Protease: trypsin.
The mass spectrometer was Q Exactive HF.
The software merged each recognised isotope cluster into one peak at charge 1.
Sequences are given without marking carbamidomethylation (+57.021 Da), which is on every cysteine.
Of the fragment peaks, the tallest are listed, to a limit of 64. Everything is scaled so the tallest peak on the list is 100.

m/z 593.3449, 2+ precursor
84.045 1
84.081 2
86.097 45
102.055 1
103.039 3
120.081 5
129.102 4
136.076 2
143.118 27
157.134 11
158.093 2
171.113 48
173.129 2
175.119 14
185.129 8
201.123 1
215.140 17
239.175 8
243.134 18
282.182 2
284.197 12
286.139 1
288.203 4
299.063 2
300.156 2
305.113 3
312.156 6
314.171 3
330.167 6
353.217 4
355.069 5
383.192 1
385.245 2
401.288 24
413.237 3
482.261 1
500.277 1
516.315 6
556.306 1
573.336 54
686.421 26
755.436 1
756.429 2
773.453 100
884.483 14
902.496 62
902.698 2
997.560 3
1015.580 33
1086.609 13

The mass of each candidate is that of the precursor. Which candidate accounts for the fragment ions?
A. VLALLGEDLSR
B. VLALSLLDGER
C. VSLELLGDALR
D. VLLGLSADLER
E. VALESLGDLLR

E = VALESLGDLLR.

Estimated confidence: confident
Assigned peaks:
175.119,y1
288.203,y2
401.288,y3
516.315,y4
573.336,y5
686.421,y6
773.453,y7
902.496,y8
1015.580,y9
1086.609,y10
171.113,b2
284.197,b3
413.237,b4
500.277,b5
158.093,y1-NH3
556.306,y5-NH3
755.436,y7-H2O
756.429,y7-NH3
884.483,y8-H2O
997.560,y9-H2O
482.261,b5-H2O
143.118,a2
385.245,a4
157.134,int AL-CO
173.129,int SL-CO
185.129,int AL
201.123,int SL
215.140,int LE-CO
243.134,int LE
286.139,int LGD
312.156,int LES-H2O
314.171,int ALE
330.167,int LES
84.045,immonium E-H2O
86.097,immonium L/I
102.055,immonium E